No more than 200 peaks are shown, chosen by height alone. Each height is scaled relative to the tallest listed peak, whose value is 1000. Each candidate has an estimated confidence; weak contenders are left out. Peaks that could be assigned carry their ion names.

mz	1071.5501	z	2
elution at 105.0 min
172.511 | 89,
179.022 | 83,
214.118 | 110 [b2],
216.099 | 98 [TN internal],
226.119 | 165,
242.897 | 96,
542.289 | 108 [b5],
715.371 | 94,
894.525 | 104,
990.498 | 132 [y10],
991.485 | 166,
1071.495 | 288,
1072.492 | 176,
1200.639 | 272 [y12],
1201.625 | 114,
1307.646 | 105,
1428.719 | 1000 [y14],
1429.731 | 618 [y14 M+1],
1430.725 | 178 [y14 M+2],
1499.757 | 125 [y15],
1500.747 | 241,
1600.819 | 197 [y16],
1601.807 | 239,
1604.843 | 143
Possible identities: {"NVTNLTAPMPIASATGNNLSR": "90%"}
Mods: none
Monoisotopic mass: 2141.0899 Da
Intensity explained: 57%
Bonds covered: 6 of 20
Order taken from the database: N1-V2, T3-L5, P8-M9, P10-I11, A12-R21

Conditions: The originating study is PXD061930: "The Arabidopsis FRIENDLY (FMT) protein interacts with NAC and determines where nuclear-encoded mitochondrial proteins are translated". In terms of species, the sample is from Arabidopsis thaliana. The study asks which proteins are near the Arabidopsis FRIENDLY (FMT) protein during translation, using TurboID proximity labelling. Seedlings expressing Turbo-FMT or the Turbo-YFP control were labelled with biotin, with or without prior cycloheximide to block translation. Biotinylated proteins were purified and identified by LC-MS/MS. Sample details: material: seedlings; time: 8 days growth, 6 h biotin labelling; medium: liquid medium; extract: streptavidin-purified biotinylated proteins, on-bead trypsin digest. The protease used was trypsin. Recorded on Q Exactive Plus.